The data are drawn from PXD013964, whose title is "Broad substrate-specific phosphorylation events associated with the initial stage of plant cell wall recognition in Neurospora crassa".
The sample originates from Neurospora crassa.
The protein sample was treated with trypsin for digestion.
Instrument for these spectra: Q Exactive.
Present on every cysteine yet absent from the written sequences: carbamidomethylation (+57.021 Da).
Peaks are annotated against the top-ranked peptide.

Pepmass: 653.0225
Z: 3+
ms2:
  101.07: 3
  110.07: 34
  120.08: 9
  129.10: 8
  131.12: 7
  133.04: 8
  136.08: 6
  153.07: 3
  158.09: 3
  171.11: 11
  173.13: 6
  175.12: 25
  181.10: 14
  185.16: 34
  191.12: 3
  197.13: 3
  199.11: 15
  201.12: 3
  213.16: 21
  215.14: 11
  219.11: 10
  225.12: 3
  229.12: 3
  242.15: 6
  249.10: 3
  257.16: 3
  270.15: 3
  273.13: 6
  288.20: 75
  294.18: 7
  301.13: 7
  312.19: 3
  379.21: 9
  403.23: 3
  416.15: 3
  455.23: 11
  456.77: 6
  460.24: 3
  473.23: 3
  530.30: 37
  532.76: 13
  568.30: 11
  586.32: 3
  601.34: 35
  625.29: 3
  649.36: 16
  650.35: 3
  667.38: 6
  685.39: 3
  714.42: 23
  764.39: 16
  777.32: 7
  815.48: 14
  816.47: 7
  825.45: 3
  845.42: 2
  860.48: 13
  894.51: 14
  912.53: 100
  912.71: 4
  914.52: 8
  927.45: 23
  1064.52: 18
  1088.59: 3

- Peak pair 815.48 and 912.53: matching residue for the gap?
  The peaks are 97.05 apart, matching proline (P) with residue mass 97.05.

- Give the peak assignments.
  175.12 (y1 +R) | 530.30 (y5) | 601.34 (y6 +A) | 714.42 (y7 +L) | 815.48 (y8 +T) | 912.53 (y9 +P) | 456.77 (y9++) | 213.16 (b2 +LV) | 586.32 (b7) | 685.39 (b8 +V) | 845.42 (b9 +C) | 158.09 (y1-NH3) | 257.16 (y2-NH3) | 894.51 (y9-H2O) | 568.30 (b7-H2O) | 667.38 (b8-H2O) | 185.16 (a2) | 171.11 (int PT-CO) | 173.13 (int VT-CO) | 181.10 (int PT-H2O) | 197.13 (int VP) | 199.11 (int PT) | 201.12 (int VT) | 215.14 (int TL) | 242.15 (int LAG) | 294.18 (int PTL-H2O) | 312.19 (int PTL) | 101.07 (immonium Q) | 133.04 (immonium C(cam))

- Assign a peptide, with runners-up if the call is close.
  LVTASGGVCTVPTLAGAQVR [0.99]